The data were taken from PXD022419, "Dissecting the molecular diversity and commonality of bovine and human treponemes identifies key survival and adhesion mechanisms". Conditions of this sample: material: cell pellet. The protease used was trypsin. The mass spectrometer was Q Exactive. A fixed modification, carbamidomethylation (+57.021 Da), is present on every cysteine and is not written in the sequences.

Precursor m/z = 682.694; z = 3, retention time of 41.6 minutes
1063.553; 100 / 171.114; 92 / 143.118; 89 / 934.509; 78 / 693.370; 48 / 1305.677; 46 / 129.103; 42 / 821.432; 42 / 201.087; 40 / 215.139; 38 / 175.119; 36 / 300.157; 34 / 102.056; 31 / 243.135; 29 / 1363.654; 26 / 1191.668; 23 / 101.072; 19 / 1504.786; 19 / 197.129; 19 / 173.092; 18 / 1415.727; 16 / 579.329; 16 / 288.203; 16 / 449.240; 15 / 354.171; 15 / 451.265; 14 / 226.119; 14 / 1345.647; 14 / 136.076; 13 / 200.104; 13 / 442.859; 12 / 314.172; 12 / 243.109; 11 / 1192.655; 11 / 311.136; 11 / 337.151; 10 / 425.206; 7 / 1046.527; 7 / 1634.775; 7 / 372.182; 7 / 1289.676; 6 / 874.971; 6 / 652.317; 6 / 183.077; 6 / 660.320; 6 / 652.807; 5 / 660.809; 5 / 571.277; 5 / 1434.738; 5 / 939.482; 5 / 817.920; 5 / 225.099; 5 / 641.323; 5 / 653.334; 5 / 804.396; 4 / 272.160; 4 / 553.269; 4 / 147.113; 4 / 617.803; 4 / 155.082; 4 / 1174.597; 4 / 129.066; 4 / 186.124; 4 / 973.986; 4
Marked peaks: 101.072: Imm-Q | 102.056: Imm-E | 136.076: Imm-Y | 143.118: a2 | 171.114: b2 | 173.092: int. AE-CO | 175.119: y1 | 183.077: int. AE-H2O | 200.104: int. AQ | 201.087: int. AE | 215.139: int. EL-CO | 243.109: int. QN | 243.135: int. EL | 272.160: a3 | 288.203: y2 | 300.157: b3 | 314.172: int. AEL | 451.265: y3 | 579.329: y4 | 693.370: y5 | 804.396: y6-NH3 | 821.432: y6 | 934.509: y7 | 973.986: y16 2+ | 1046.527: y8-NH3 | 1063.553: y8 | 1191.668: y9 | 1305.677: y10 | 1415.727: y11-H2O | 1504.786: y12
ID: VAELEAQNKELQNQYLR
Confidence: secure
Molecular formula: C88H144N26O30
Theoretical neutral mass: 2045.0542 Da
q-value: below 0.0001
Residues whose order the peaks leave open: L4-E5, A6-Q7